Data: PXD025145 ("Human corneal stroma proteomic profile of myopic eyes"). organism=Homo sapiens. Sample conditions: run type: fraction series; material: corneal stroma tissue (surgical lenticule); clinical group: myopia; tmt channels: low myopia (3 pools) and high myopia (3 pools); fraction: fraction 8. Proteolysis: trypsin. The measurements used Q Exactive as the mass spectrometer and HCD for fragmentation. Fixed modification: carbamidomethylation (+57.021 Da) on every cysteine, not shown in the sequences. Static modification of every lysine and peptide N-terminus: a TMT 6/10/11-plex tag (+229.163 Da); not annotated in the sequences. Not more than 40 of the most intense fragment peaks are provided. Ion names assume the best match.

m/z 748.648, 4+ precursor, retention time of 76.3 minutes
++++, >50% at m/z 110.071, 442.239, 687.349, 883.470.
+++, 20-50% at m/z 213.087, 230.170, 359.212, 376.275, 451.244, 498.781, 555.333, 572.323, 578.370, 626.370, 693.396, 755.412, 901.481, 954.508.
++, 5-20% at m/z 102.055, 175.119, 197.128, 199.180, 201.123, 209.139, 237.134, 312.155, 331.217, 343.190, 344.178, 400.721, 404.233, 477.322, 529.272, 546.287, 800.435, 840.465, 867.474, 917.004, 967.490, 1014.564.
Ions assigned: 376.275 (y1+ +K) | 477.322 (y2+ +T) | 578.370 (y3+ +T) | 693.396 (y4+ +D) | 840.465 (y5+ +F) | 954.508 (y6+ +N) | 546.287 (y7++ +H) | 404.233 (b2+ +SS) | 572.323 (b4+ +PA) | 687.349 (b5+ +D) | 800.435 (b6+ +I) | 901.481 (b7+ +T) | 1014.564 (b8+ +I) | 883.470 (b7-H2O+) | 110.071 (imm(H)) | 230.170 (intact tag)
Call: SSPADITILLDGSASVGSHNFDTTK, 99%
PTMs: only the fixed ones
Monoisotopic mass: 2990.5602 Da
Backbone bonds with an ion: 13 of 24
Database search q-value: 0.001
Protein: Collagen alpha-1(VI) chain (COL6A1, P12109)
Protein positions: 825-849
Species: Homo sapiens
Neutral mass: 2990.563 Da
Specificity: one end was not made by the enzyme
Stretches of unproven order: S1-S2, P3-A4, L9-S18